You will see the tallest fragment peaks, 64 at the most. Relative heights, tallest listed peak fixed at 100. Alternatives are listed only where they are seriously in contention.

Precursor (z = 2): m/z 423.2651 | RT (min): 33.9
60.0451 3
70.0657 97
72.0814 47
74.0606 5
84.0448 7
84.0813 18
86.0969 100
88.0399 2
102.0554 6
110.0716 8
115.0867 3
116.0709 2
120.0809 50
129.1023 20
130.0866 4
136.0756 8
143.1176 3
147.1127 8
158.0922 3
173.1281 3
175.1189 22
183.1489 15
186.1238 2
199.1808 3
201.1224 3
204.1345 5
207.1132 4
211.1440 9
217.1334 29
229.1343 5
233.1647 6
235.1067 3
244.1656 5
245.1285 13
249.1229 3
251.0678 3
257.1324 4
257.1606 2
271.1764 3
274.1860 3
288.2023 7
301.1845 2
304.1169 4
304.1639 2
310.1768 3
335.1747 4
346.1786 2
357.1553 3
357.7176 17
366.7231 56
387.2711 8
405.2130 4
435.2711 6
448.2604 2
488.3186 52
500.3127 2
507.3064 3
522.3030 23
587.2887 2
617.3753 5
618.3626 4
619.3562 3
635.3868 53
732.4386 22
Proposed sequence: LPFTIVR
Confidence: 99%
Elemental formula: C41H68N10O9
Precursor mass error: -1.7 ppm
Backbone bonds with an ion: 6 of 6
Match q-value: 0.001
Measured neutral mass: 844.516 Da
Order not shown by the fragments: none
Fragment annotation:
60.0451 3 ?
70.0657 97 imm(P)
72.0814 47 imm(V)
74.0606 5 imm(T)
84.0448 7 ?
84.0813 18 ?
86.0969 100 imm(L/I)
88.0399 2 ?
102.0554 6 ?
110.0716 8 ?
115.0867 3 ?
116.0709 2 ?
120.0809 50 imm(F)
129.1023 20 ?
130.0866 4 ?
136.0756 8 ?
143.1176 3 ?
147.1127 8 ?
158.0922 3 y1-NH3
173.1281 3 ?
175.1189 22 y1
183.1489 15 a2
186.1238 2 ?
199.1808 3 ?
201.1224 3 ?
204.1345 5 ?
207.1132 4 ?
211.1440 9 b2
217.1334 29 int PF-CO
229.1343 5 ?
233.1647 6 ?
235.1067 3 ?
244.1656 5 ?
245.1285 13 int PF
249.1229 3 int FT
251.0678 3 ?
257.1324 4 ?
257.1606 2 y2-NH3
271.1764 3 ?
274.1860 3 y2
288.2023 7 ?
301.1845 2 ?
304.1169 4 ?
304.1639 2 ?
310.1768 3 ?
335.1747 4 ?
346.1786 2 int PFT
357.1553 3 ?
357.7176 17 y6-H2O^2+
366.7231 56 y6^2+
387.2711 8 y3
405.2130 4 ?
435.2711 6 ?
448.2604 2 ?
488.3186 52 y4
500.3127 2 ?
507.3064 3 ?
522.3030 23 ?
587.2887 2 ?
617.3753 5 y5-H2O
618.3626 4 y5-NH3
619.3562 3 ?
635.3868 53 y5
732.4386 22 y6

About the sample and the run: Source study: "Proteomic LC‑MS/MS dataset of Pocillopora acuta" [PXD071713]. Sampled organism(s): Pocillopora acuta. Recorded for this sample: material: whole larvae (pool of 10); time: stage 4 settler. For digestion, trypsin was used. Fragmentation by HCD; spectra measured on Q Exactive HF.